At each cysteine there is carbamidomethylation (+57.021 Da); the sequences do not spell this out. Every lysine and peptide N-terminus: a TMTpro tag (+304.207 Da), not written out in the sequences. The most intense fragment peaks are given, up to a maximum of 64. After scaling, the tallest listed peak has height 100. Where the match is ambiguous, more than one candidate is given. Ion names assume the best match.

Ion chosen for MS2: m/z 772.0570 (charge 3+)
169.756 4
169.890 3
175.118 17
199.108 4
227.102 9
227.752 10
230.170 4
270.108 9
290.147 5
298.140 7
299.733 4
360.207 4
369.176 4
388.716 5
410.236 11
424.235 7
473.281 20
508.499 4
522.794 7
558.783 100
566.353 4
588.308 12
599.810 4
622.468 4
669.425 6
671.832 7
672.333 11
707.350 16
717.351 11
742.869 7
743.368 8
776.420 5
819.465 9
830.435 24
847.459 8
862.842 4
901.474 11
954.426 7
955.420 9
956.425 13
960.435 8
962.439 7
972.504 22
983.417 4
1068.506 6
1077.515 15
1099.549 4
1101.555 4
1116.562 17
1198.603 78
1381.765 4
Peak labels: {"y1": 175.118, "int. PE-CO": 199.108, "int. PE": 227.102, "int. PGD": 270.108, "int. PEA": 298.140, "b3++": 360.207, "int. PEAA": 369.176, "b4++": 388.716, "b5++": 424.235, "y4": 473.281, "b8++": 558.783, "y5": 588.308, "y11++": 599.810, "b10++": 671.832, "b10++ iso1": 672.333, "b11++": 707.350, "y6": 717.351, "b12++": 742.869, "b12++ iso1": 743.368, "b4": 776.420, "a5": 819.465, "y7": 830.435, "b5": 847.459, "y8": 901.474, "y9": 972.504, "b8-NH3": 1099.549, "y10": 1101.555, "b8": 1116.562, "y11": 1198.603}
Likeliest peptide: REEGAPGDPEAALEDNLAR [secure, 99%]
Modified residues: only the fixed ones; Elemental formula: C90[13C]7H157N27[15N]2O36; Cleavages seen: 12 of 18; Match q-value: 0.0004; Protein match: Mannosyl-oligosaccharide 1,2-alpha-mannosidase IA (MAN1A1, P33908); Position in protein: 105-123; Species: Homo sapiens

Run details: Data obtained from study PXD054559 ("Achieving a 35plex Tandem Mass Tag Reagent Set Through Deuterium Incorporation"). The sample was prepared from Homo sapiens. The sample was digested using trypsin. Fragmentation was done with HCD.